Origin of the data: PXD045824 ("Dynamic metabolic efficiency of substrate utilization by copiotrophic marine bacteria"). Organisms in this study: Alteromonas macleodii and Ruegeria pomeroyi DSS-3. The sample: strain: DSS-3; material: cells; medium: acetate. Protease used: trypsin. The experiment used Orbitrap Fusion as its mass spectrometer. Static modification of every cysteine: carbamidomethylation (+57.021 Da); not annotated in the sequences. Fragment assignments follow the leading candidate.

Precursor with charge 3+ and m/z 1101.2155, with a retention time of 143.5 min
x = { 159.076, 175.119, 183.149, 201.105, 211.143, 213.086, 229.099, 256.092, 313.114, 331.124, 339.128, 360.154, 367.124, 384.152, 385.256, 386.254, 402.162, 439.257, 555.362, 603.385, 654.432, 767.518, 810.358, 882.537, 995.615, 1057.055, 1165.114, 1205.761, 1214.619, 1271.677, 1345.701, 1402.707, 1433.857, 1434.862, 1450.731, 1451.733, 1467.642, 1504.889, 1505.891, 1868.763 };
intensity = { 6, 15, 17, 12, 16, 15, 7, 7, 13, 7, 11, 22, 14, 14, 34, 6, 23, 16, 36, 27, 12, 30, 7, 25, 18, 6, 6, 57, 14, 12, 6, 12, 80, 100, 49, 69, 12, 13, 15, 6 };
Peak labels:
int(SA) 159.076
y_1 175.119
int(PL-28) 183.149
int(PM-28) 201.105
int(PL) 211.143
int(PD) 213.086
int(PM) 229.099
b_4-18 313.114
b_4 331.124
int(PDF) 360.154
int(E[Cation:Na]GGT) 367.124
b_5-18 384.152
y_3 385.256
b_5 402.162
int(PLID) 439.257
y_5 555.362
y_11(2+) 603.385
y_6 654.432
y_7 767.518
y_8 882.537
y_9 995.615
y_22(2+) 1057.055
y_11 1205.761
y_25(2+) 1214.619
y_13 1433.857
y_13 isotope 1434.862
y_29(2+) 1450.731
y_14 1504.889
y_14 isotope 1505.891
b_21 1868.763
Ranked matches: {"GADSAPDFITVDGGEGGTGAAPMPLIDLVGLPLR + a sodium ion in place of a proton (+21.982 Da) (site open)": 0.40, "something unlisted": 0.60}